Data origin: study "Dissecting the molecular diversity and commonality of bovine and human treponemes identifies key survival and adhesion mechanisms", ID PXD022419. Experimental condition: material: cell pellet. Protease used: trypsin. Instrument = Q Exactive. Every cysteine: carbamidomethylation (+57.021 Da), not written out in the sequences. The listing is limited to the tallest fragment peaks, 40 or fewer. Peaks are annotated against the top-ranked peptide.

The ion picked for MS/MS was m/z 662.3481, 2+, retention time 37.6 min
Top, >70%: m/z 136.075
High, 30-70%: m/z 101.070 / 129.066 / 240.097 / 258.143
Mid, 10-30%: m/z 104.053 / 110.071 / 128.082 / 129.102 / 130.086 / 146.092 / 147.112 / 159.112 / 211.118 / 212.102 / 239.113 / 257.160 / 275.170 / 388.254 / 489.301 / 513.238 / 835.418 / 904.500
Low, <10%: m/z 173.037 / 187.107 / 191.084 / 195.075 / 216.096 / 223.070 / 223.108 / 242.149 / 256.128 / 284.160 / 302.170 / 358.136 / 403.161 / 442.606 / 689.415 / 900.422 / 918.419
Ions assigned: {"147.11": "y1+ +K", "275.17": "y2+ +Q", "388.25": "y3+ +L", "489.30": "y4+ +T", "689.42": "y6+ +SL", "904.50": "y8+ +SQ", "129.10": "y1-H2O+", "130.09": "y1-NH3+", "257.16": "y2-H2O+", "258.14": "y2-NH3+", "239.11": "b2-H2O+", "240.10": "b2-NH3+", "403.16": "b3-NH3+", "918.42": "b8-H2O+", "101.07": "a1+", "216.10": "int SQ", "242.15": "int LQ", "284.16": "int SLT-H2O", "302.17": "int SLT", "136.08": "imm(Y)"}
What it could be:
- QQYSQSLTLQK [99%]
Modified residues: none | Molecular formula: C57H94N16O20 | Calculated mass: 1322.6830 Da | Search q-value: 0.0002 | Source protein: Lipoprotein (HMPREF9195_01708, A0AA87TE94) | Order not fixed by the main ion series: Q1-Y3, S4-Q5, S6-L7